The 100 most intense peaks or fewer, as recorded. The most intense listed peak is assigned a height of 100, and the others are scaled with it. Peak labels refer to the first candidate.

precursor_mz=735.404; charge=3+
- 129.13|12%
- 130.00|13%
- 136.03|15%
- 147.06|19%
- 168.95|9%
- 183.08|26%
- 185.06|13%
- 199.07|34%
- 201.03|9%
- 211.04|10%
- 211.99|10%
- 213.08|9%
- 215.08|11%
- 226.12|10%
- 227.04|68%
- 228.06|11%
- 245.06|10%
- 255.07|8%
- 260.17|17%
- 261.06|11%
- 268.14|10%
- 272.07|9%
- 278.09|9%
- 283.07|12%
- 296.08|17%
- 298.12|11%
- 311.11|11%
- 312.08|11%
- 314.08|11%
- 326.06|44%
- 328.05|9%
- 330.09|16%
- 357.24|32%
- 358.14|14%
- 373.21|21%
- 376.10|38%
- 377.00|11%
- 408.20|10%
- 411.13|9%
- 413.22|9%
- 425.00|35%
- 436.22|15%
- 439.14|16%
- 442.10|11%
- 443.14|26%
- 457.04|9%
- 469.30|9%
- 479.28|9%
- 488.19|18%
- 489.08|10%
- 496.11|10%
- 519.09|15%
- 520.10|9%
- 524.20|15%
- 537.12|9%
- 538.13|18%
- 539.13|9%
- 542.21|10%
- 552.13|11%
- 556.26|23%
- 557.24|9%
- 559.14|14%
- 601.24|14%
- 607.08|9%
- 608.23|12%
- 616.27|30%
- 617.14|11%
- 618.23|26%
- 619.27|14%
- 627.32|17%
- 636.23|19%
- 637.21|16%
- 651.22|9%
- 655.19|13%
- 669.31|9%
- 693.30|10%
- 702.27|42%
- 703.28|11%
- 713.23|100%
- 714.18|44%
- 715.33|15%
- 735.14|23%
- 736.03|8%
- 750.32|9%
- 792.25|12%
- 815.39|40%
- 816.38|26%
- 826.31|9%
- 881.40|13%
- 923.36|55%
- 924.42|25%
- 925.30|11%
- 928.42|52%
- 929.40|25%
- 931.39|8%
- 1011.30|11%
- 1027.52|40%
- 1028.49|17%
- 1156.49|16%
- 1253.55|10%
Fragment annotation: y8 = 928.42; y6 = 702.27; y9 = 1027.52; y7 = 815.39; b16-H3PO4^3 = 616.27; y7 iso1 = 816.38; y8 iso1 = 929.40; y3 = 373.21; y1 = 147.06; y4 = 488.19; y11^2 = 627.32; y9 iso1 = 1028.49; y2 = 260.17; y10 = 1156.49; y5 = 601.24; y1-NH3 = 130.00; b5 or y16^3 = 655.19; y6 iso1 = 703.28; y11 = 1253.55; b5^2 = 328.05
Sequences that fit:
* IQEKRES[Phospho]PEVLLTLDILK (0.98)
Mods: phosphorylation on S7; Chemical formula: C95H167N24O33P; Matched intensity: 25%; From protein: Cytoplasmic dynein 1 heavy chain 1 (Dync1h1, Q9JHU4); Position in protein: 286-303; Species: Mus musculus; Precursor neutral mass: 2203.190 Da; Order not shown by the fragments: I1-R5, E6-S7

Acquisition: Sampled organism(s): Mus musculus. Acquired on Orbitrap Fusion Lumos. Expect fragment mass errors of up to 0.5 m/z.